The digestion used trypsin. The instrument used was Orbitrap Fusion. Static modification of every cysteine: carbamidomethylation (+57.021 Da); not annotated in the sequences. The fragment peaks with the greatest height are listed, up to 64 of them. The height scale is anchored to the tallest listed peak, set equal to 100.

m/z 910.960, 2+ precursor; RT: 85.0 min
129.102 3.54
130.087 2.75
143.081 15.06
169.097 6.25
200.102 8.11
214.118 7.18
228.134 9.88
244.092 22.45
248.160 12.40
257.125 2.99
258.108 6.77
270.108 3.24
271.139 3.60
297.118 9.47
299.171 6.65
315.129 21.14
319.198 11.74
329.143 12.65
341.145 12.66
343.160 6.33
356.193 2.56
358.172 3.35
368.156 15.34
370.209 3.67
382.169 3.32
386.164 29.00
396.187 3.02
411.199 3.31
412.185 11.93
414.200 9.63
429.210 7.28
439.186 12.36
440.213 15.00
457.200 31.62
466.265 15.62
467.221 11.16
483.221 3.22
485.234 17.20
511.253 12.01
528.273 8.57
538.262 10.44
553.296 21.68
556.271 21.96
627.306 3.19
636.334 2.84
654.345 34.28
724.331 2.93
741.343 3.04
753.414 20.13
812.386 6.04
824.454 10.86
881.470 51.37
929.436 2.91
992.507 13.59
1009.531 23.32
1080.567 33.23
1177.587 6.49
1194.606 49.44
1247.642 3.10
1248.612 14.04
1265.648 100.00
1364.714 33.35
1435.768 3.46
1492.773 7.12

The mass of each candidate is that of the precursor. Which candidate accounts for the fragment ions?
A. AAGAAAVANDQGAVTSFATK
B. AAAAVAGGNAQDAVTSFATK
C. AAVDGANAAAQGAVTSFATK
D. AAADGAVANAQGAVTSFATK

(D)
Matches (b and y ions) = 13 for A, 9 for B, 15 for C and 23 for D.

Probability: 99%
Matched peaks:
| m/z | ion |
|---|---|
| 248.160 | y2 +TK |
| 319.198 | y3 +A |
| 466.265 | y4 +F |
| 553.296 | y5 +S |
| 654.345 | y6 +T |
| 753.414 | y7 +V |
| 824.454 | y8 +A |
| 881.470 | y9 +G |
| 1009.531 | y10 +Q |
| 1080.567 | y11 +A |
| 1194.606 | y12 +N |
| 1265.648 | y13 +A |
| 1364.714 | y14 +V |
| 1492.773 | y16 +GA |
| 143.081 | b2 +AA |
| 214.118 | b3 +A |
| 329.143 | b4 +D |
| 386.164 | b5 +G |
| 457.200 | b6 +A |
| 556.271 | b7 +V |
| 627.306 | b8 +A |
| 741.343 | b9 +N |
| 812.386 | b10 +A |
| 129.102 | y1-H2O |
| 130.087 | y1-NH3 |
| 636.334 | y6-H2O |
| 992.507 | y10-NH3 |
| 1177.587 | y12-NH3 |
| 1247.642 | y13-H2O |
| 1248.612 | y13-NH3 |
| 368.156 | b5-H2O |
| 538.262 | b7-H2O |
| 724.331 | b9-NH3 |
| 358.172 | a5 |
| 429.210 | a6 |
| 528.273 | a7 |
| 200.102 | internal AQ |
| 228.134 | internal GAV |
| 244.092 | internal ADG |
| 257.125 | internal ANA |
| 258.108 | internal AAD |
| 299.171 | internal GAVA |
| 315.129 | internal AADG |
| 343.160 | internal DGAV |
| 356.193 | internal AVAN |